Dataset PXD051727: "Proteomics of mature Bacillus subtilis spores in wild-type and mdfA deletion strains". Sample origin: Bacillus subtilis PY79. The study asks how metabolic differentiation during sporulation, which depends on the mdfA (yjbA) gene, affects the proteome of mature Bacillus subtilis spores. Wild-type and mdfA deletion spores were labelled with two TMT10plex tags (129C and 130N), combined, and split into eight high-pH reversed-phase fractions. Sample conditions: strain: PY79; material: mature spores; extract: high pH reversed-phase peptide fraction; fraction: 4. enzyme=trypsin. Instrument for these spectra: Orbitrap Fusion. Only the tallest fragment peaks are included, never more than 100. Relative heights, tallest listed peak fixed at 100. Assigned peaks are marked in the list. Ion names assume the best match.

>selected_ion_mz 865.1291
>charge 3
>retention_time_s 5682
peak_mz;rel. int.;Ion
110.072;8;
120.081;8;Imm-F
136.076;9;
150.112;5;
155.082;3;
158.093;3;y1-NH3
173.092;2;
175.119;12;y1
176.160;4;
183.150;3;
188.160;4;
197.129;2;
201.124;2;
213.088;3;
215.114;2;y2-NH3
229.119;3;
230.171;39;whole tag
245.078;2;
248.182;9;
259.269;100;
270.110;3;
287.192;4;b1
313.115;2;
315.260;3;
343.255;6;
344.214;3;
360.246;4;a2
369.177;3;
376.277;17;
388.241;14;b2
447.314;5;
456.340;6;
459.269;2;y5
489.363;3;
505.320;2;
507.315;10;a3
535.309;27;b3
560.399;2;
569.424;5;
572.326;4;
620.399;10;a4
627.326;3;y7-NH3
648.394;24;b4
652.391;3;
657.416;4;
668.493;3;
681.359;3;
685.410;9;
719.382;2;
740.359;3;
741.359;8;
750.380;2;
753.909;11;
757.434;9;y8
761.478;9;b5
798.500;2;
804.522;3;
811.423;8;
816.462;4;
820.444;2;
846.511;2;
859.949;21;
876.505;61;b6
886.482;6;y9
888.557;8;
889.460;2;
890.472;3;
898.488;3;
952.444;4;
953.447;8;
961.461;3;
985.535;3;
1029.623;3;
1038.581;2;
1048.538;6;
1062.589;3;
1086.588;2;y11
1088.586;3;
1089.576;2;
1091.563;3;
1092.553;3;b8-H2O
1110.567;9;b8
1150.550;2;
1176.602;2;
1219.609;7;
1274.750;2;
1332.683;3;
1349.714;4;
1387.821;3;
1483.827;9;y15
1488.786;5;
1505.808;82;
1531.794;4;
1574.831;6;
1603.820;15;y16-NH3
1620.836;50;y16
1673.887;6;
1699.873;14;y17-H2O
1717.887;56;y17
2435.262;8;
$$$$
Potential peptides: {"[TMT6plex]-GTFIIDPDGVIQTVEINAGGIGR with a sodium ion in place of a proton (+21.982 Da); the site is not settled": "fairly confident"}
Species: Bacillus subtilis